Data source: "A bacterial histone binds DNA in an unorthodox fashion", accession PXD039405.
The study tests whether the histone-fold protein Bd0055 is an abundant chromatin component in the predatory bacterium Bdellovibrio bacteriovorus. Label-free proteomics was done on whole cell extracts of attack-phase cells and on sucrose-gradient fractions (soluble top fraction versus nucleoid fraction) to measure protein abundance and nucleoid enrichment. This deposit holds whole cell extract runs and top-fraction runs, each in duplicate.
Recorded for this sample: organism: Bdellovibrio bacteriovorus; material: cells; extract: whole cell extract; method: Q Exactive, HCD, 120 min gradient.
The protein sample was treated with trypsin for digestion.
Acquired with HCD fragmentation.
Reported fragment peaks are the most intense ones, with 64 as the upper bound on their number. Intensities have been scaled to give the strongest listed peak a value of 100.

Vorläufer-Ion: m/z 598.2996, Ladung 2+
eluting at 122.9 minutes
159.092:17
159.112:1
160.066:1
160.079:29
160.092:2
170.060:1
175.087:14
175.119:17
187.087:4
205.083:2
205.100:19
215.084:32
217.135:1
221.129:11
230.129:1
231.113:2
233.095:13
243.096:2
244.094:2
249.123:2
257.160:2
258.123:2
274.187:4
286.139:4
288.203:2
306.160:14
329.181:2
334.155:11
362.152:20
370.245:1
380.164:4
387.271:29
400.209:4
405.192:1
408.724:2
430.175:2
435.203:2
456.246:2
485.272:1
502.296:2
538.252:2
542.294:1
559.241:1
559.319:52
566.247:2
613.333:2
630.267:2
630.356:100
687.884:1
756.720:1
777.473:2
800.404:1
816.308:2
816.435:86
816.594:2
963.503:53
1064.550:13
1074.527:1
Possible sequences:
1) MTFWAGDLVR - 0.99
PTMs: none
Elemental formula: C55H82N14O14S
Monoisotopic mass: 1194.5856 Da
Precursor error: -0.8 ppm
Matched intensity: 87%
Bond coverage: 9 of 9
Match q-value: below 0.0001
From protein: NADH-quinone oxidoreductase subunit L (B9G79_00280, A0A1Z3N405)
Observed mass: 1194.585 Da
Assignments:
159.092:17 immonium W
159.112:1 ?
160.066:1 ?
160.079:29 ?
160.092:2 ?
170.060:1 ?
175.087:14 ?
175.119:17 y1
187.087:4 ?
205.083:2 ?
205.100:19 a2
215.084:32 b2-H2O
217.135:1 ?
221.129:11 internal TF-CO
230.129:1 internal WA-CO
231.113:2 internal TF-H2O
233.095:13 b2
243.096:2 ?
244.094:2 internal AGD
249.123:2 internal TF
257.160:2 y2-NH3
258.123:2 internal WA
274.187:4 y2
286.139:4 internal GDL
288.203:2 ?
306.160:14 internal FW-CO
329.181:2 ?
334.155:11 internal FW
362.152:20 b3-H2O
370.245:1 y3-NH3
380.164:4 b3
387.271:29 y3
400.209:4 y7-NH3(2+)
405.192:1 internal FWA
408.724:2 y7(2+)
430.175:2 ?
435.203:2 internal TFW
456.246:2 ?
485.272:1 y4-NH3
502.296:2 y4
538.252:2 ?
542.294:1 y5-NH3
559.241:1 ?
559.319:52 y5
566.247:2 b4
613.333:2 y6-NH3
630.267:2 ?
630.356:100 y6
687.884:1 ?
756.720:1 ?
777.473:2 ?
800.404:1 ?
816.308:2 ?
816.435:86 y7
816.594:2 ?
963.503:53 y8
1064.550:13 y9
1074.527:1 ?